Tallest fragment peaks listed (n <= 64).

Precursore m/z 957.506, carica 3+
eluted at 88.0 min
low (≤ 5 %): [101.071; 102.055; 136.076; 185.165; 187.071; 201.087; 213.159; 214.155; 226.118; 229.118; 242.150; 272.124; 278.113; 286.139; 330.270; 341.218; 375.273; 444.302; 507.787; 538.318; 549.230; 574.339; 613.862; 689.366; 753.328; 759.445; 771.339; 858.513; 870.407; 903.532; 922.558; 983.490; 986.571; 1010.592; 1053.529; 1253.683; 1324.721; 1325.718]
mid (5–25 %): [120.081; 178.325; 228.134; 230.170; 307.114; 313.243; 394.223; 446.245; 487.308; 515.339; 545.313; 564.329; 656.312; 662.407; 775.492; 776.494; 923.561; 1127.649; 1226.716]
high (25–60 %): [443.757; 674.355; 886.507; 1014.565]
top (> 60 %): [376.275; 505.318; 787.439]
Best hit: [TMT6plex]-SEVELVQIVIDGVNYLVDC[Trioxidation]EK[TMT6plex]
Confidence: 0.90
Also possible: nothing close
Molecular formula: C120[13C]8H210N26[15N]2O43S
Monoisotopic mass: 2869.5036 Da
Share of listed intensity explained: 73%
Organism: Mus musculus
Measured neutral mass: 2869.496 Da
Residues the ladder does not order: S1-E2, I10-Y15
Fragment ions: 376.275 (y1) | 505.318 (y2) | 656.312 (y3) | 771.339 (y4) | 870.407 (y5) | 983.490 (y6) | 446.245 (b2) | 545.313 (b3) | 674.355 (b4) | 787.439 (b5) | 886.507 (b6) | 1014.565 (b7) | 1127.649 (b8) | 1226.716 (b9) | 487.308 (y2-H2O) | 753.328 (y4-H2O) | 759.445 (a5) | 858.513 (a6) | 986.571 (a7) | 185.165 (internal LV-CO) | 213.159 (internal LV) | 214.155 (internal QI-CO) | 228.134 (internal VQ) | 229.118 (internal EV) | 242.150 (internal QI) | 272.124 (internal DGV) | 278.113 (internal NY) | 286.139 (internal IDG) | 341.218 (internal LVQ) | 101.071 (imm Q) | 102.055 (imm E) | 136.076 (imm Y) | 230.170 (cleaved tag)

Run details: Biological source: Mus musculus. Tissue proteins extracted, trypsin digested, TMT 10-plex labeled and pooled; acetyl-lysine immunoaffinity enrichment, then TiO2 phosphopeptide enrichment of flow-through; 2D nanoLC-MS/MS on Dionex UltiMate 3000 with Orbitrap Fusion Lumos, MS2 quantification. Experimental condition: strain: C57BL/6J; material: quadriceps muscle; extract: TiO2 phosphopeptide enrichment (acetyl-lysine flow-through); sex: male; mixed groups: young, aged, aged + Corylin, pooled reference. Digestion enzyme: trypsin. Acquisition instrument: Orbitrap Fusion Lumos.